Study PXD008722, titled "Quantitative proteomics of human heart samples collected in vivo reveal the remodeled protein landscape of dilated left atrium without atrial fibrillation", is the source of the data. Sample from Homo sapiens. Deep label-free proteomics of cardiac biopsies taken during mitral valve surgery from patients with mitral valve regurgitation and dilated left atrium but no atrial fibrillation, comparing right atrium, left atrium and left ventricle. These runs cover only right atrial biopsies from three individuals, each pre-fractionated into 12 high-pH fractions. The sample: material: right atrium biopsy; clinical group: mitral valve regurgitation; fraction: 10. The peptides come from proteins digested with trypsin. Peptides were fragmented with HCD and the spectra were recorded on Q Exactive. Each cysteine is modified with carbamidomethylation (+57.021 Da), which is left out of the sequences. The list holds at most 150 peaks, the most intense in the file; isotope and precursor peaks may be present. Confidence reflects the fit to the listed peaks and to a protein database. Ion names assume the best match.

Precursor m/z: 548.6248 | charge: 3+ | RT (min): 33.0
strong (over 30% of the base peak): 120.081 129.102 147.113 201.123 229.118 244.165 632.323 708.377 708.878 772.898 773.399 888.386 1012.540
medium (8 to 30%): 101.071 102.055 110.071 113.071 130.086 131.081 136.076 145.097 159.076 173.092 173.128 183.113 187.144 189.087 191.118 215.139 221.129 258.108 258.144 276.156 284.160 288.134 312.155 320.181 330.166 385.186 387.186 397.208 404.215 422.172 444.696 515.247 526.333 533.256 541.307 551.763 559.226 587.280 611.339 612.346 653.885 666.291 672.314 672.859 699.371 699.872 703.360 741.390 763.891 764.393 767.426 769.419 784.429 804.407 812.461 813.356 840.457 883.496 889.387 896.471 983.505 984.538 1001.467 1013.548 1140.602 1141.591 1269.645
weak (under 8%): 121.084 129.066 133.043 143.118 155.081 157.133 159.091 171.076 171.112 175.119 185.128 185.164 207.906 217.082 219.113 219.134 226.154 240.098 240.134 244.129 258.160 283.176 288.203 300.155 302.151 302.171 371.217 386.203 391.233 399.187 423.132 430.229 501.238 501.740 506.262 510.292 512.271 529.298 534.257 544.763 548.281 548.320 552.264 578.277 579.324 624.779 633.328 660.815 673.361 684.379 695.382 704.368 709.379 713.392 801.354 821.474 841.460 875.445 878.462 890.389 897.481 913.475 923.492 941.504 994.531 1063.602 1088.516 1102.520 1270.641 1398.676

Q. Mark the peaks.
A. 147.113: y1 +K; 276.156: y2 +E; 404.215: y3 +Q; 533.256: y4 +E; 632.323: y5 +V; 703.360: y6 +A; 804.407: y7 +T; 875.445: y8 +A; 672.859: y12²⁺; 708.377: y13²⁺ +A; 772.898: y14²⁺ +E; 229.118: b2 +VE; 300.155: b3 +A; 769.419: b7; 840.457: b8 +A; 941.504: b9 +T; 1012.540: b10 +A; 129.102: y1-H2O; 130.086: y1-NH3; 258.144: y2-H2O; 386.203: y3-H2O; 387.186: y3-NH3; 515.247: y4-H2O; 699.371: y13-H2O²⁺; 763.891: y14-H2O²⁺; 923.492: b9-H2O; 994.531: b10-H2O; 201.123: a2; 812.461: a8; 143.118: int. AV-CO; 145.097: int. AT-CO; 155.081: int. AT-H2O; 157.133: int. AL-CO; 171.112: int. AV; 173.092: int. AT; 185.128: int. AL; 240.098: int. EQ-H2O; 244.129: int. AAT; 258.108: int. EQ; 101.071: imm(Q); 102.055: imm(E); 534.257: y4 isotope; 633.328: y5 isotope; 673.361: y12²⁺ isotope; 699.872: y13-H2O²⁺ isotope; 704.368: y6 isotope; 708.878: y13²⁺ isotope; 709.379: y13²⁺ 2nd isotope; 764.393: y14-H2O²⁺ isotope; 773.399: y14²⁺ isotope; 841.460: b8 isotope; 1013.548: b10 isotope

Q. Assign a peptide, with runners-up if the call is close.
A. VEALREAATAVEQEK [secure]

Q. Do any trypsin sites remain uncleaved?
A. 1, on the C-terminal side of R5.

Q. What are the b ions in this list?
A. b2, b3, b7, b8, b9 and b10.